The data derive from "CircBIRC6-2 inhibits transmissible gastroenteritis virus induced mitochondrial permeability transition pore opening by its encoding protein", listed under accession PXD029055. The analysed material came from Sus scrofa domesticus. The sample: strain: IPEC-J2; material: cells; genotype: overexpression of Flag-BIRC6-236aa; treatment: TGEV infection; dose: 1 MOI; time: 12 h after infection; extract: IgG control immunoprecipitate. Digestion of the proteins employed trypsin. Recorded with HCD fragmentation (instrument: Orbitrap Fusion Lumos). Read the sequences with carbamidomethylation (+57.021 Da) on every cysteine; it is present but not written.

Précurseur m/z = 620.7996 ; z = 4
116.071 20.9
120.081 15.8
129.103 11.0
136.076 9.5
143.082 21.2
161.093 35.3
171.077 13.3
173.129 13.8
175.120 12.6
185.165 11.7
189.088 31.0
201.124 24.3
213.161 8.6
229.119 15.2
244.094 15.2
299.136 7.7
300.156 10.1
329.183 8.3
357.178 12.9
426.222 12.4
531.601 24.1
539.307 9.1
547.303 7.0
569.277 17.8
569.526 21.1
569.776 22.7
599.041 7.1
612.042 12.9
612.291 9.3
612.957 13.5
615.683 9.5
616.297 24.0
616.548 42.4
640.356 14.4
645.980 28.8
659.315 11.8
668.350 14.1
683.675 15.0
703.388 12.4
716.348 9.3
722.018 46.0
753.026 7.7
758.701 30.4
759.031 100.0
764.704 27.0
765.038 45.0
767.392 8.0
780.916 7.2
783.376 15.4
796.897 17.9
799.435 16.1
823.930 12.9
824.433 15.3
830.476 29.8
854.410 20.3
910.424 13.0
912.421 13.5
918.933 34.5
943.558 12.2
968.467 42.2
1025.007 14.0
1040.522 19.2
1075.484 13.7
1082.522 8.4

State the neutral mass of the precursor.
Result 2479.169 Da; calc: (m/z − 1.00728) × 4.

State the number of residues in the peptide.
It contains 20 residues.

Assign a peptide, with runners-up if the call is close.
STQDIVEDFKNKYEDEINHR (0.99)

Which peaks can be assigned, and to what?
| m/z | ion |
|---|---|
| 175.120 | y(1) |
| 426.222 | y(3) |
| 539.307 | y(4) |
| 668.350 | y(5) |
| 783.376 | y(6) |
| 912.421 | y(7) |
| 1075.484 | y(8) |
| 659.315 | y(10)++ |
| 796.897 | y(12)++ |
| 531.601 | y(12)+++ |
| 854.410 | y(13)++ |
| 918.933 | y(14)++ |
| 612.957 | y(14)+++ |
| 968.467 | y(15)++ |
| 645.980 | y(15)+++ |
| 1025.007 | y(16)++ |
| 683.675 | y(16)+++ |
| 1082.522 | y(17)++ |
| 722.018 | y(17)+++ |
| 764.704 | y(18)+++ |
| 599.041 | y(19)++++ |
| 189.088 | b(2) |
| 910.424 | y(14)-NH3++ |
| 171.077 | b(2)-H2O |
| 299.136 | b(3)-H2O |
| 161.093 | a(2) |
| 616.297 | precursor-H2O++++ |
| 616.548 | precursor-NH3++++ |
| 185.165 | int IV-CO |
| 201.124 | int DI-CO |
| 213.161 | int IV |
| 229.119 | int DI |
| 244.094 | int QD |
| 357.178 | int QDI |
| 120.081 | imm F |
| 136.076 | imm Y |
| 765.038 | y(18)+++ M+1 |